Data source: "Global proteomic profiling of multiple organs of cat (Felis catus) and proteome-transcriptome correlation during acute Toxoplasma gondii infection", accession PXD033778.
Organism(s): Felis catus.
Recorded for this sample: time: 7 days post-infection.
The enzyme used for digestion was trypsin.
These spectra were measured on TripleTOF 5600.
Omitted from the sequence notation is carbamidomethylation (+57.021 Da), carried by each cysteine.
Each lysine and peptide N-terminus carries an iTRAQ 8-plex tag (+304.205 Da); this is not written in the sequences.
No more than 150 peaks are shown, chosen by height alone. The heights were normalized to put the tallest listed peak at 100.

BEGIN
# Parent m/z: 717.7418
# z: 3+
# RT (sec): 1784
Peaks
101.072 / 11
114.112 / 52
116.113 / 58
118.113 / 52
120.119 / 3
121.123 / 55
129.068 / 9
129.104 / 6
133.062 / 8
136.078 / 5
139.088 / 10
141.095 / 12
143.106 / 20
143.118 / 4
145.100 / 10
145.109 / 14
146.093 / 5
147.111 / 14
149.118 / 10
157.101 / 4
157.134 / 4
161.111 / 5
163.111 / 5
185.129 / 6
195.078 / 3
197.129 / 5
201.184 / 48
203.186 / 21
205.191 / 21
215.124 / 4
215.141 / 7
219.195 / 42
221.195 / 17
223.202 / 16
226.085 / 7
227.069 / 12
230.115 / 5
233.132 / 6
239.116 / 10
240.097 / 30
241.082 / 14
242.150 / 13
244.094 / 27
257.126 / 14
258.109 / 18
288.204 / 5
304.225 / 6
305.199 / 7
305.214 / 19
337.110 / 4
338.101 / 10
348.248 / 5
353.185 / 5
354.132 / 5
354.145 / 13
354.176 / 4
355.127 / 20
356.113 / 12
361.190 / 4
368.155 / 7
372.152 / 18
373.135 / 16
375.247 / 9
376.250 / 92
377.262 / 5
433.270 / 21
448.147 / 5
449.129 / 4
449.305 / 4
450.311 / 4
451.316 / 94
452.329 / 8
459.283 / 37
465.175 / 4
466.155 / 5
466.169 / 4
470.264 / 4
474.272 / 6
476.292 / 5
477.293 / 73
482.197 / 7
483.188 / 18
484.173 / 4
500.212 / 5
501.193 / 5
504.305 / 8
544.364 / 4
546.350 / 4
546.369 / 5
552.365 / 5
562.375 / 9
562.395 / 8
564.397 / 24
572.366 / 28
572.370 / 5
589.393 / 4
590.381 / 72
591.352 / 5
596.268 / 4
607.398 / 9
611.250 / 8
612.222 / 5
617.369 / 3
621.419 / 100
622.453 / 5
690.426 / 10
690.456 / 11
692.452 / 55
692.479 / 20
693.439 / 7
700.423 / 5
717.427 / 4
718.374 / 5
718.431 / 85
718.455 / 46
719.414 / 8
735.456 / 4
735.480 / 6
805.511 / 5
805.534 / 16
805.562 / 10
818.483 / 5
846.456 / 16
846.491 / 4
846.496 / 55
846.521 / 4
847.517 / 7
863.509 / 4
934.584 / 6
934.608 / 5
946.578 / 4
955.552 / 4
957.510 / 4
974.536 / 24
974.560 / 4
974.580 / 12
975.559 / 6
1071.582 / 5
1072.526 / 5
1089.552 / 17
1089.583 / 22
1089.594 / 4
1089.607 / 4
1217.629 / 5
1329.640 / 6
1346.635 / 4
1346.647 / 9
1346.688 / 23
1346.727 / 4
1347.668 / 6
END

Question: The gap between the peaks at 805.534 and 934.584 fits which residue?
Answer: The spacing of 129.050 matches glutamate (E), whose residue mass is 129.043.

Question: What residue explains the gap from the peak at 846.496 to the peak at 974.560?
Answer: Delta = 128.064; match: glutamine (Q) (residue mass 128.059).

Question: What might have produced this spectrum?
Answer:
- ATLQQQDQELAGLK | 99%

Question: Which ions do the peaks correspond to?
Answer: imm Q = 101.072, tag reporter = 114.112, tag reporter = 116.113, tag reporter = 118.113, tag reporter = 120.119, int. LA-CO = 157.134, int. LA = 185.129, int. QE-H2O = 240.097, int. LQ = 242.150, int. QD = 244.094, int. QE = 258.109, whole tag = 305.214, a1 = 348.248, int. QQD = 372.152, int. DQE = 373.135, b1 = 376.250, a2 = 449.305, y1 = 451.316, b2-H2O = 459.283, b2 = 477.293, int. QQQD = 500.212, int. QDQE = 501.193, a3 = 562.395, y2 = 564.397, b3-H2O = 572.370, b3 = 590.381, y3 = 621.419, y4 = 692.452, b4-H2O = 700.423, y5 = 805.534, b5 = 846.496, y6 = 934.584, b6-NH3 = 957.510, b6 = 974.560, b7-H2O = 1071.582, b7 = 1089.583, b8 = 1217.629, b9-NH3 = 1329.640, b9 = 1346.688

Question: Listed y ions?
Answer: y1, y2, y3, y4, y5 and y6.

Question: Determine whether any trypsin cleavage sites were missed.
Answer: Zero.